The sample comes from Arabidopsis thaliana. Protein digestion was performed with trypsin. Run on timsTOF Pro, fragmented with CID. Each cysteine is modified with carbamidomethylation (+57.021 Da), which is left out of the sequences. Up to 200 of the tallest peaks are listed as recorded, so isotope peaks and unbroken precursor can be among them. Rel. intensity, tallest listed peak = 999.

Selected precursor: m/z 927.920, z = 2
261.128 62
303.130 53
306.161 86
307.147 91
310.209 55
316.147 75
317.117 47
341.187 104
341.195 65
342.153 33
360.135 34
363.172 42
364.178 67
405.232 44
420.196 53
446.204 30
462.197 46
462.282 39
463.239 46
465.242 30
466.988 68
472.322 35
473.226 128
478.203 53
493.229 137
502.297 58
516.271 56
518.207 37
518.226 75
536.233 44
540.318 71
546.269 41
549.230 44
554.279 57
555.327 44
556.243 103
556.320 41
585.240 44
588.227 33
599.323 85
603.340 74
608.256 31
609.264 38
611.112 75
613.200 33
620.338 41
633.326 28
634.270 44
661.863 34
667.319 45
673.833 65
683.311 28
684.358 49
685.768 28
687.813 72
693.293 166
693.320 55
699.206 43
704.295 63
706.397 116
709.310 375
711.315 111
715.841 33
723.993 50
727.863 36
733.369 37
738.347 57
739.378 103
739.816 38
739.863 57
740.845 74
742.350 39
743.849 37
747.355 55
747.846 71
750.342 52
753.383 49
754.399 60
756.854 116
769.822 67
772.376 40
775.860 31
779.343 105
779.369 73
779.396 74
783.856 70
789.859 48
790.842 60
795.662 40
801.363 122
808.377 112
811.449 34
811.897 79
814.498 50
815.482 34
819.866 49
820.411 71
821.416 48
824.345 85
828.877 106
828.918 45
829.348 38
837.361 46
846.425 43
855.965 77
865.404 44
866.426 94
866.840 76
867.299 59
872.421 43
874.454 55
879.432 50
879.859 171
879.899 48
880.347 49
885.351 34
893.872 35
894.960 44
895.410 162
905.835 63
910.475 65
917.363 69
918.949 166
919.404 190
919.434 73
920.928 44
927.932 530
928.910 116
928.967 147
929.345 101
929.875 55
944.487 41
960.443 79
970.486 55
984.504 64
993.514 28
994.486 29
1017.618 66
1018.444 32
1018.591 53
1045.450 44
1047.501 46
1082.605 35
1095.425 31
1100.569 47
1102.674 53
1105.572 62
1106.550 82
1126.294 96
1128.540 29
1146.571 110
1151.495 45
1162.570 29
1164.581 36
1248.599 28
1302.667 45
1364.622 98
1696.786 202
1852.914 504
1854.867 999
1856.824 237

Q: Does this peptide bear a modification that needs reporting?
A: No modifications to list.

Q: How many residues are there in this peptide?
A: It has 17 residues.

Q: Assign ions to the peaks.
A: 307.147 = y2 | 363.172 = b4 | 493.229 = y3 | 608.256 = y4 | 693.293 = b7 | 709.310 = y5 | 808.377 = y6 | 895.410 = y7 | 927.932 = precursor^2+ | 1128.540 = b12-18 | 1162.570 = y10 | 1364.622 = y12 | 1696.786 = y15 | 1854.867 = precursor

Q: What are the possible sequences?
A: SAFGQSDGPLSVTDWCK (almost certain)

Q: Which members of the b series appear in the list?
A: b4 and b7.

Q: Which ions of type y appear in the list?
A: y2, y3, y4, y5, y6, y7, y10, y12 and y15.

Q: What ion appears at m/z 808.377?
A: m/z 808.377 is identified as y6, representing the last 6 residues (VTDWCK), charge 1+.